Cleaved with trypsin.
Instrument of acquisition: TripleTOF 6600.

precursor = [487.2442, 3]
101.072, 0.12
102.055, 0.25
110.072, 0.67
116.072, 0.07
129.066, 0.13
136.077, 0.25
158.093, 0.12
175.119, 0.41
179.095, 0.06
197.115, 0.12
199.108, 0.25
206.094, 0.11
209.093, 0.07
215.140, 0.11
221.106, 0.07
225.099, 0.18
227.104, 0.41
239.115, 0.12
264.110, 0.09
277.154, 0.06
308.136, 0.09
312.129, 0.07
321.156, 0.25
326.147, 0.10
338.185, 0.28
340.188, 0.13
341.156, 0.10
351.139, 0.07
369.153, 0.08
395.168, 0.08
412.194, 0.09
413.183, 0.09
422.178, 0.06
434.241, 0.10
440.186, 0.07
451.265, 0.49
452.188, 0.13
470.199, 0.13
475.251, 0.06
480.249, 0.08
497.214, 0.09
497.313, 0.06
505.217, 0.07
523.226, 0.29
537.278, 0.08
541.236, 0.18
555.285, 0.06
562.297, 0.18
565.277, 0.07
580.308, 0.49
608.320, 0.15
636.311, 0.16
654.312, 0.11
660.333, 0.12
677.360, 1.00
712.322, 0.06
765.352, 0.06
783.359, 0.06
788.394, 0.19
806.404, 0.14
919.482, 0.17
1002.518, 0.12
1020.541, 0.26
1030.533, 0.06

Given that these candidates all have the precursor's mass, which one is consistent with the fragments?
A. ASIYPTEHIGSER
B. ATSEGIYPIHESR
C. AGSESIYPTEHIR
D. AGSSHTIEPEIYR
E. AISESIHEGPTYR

D, i.e. AGSSHTIEPEIYR.

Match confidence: 99%
Fragment matches: 677.360 (y5), 110.072 (immonium H), 580.308 (y4), 451.265 (y3), 227.104 (internal EP), 175.119 (y1), 523.226 (b6-H2O), 338.185 (y2), 1020.541 (y8), 321.156 (y2-NH3), 102.055 (immonium E), 136.077 (immonium Y), 199.108 (internal EP-CO), 788.394 (y6-H2O), 541.236 (b6), 562.297 (y4-H2O), 225.099 (internal SH), 919.482 (y7), 636.311 (b7-H2O), 806.404 (y6), 340.188 (internal IEP), 129.066 (b2), 660.333 (y5-NH3), 1002.518 (y8-H2O), 158.093 (y1-NH3), 101.072 (a2), 239.115 (internal HT), 215.140 (internal TI), 654.312 (b7), 434.241 (y3-NH3), 326.147 (internal SHT), 308.136 (internal SHT-H2O), 412.194 (a5), 369.153 (internal GSSH), 312.129 (internal SSH), 440.186 (b5), 209.093 (internal EP-H2O), 783.359 (b8), 765.352 (b8-H2O), 422.178 (b5-H2O), 277.154 (internal IY)